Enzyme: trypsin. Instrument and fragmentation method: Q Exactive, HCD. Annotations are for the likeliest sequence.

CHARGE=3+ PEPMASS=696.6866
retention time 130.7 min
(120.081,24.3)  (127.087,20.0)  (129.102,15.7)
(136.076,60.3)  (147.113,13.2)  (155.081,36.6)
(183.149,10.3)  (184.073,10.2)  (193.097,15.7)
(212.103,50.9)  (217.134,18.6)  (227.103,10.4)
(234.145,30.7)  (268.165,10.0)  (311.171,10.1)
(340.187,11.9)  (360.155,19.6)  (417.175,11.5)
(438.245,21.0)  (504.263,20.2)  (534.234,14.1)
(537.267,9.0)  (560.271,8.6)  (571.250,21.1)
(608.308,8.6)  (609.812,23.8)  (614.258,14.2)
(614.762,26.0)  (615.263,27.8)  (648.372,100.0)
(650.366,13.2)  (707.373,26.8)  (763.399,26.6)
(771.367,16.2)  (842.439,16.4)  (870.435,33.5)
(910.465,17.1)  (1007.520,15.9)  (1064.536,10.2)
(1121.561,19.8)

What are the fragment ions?
648.37 [y6] | 136.08 [immonium Y] | 212.10 [int PN] | 155.08 [int PG] | 870.44 [b8] | 234.15 [y2] | 707.37 [b7] | 763.40 [y7] | 120.08 [immonium F] | 609.81 [y12++] | 571.25 [int PGGPFD] | 504.26 [y9++] | 127.09 [int PG-CO] | 1121.56 [y11] | 360.16 [int PFD] | 910.47 [y8] | 842.44 [a8] | 1007.52 [y9] | 129.10 [y1-H2O] | 147.11 [y1] | 340.19 [int PEL] | 417.18 [int GPFD] | 227.10 [int PE] | 1064.54 [y10] | 311.17 [b3] | 268.17 [int PLG] | 537.27 [b5] | 608.31 [int PNPELG] | 560.27 [int PELGY]

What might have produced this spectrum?
VPNPELGYPGGPFDPLGFSK - 99%

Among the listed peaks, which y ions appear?
y1, y2, y6, y7, y8, y9, y10, y11 and y12.

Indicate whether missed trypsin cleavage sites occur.
Zero.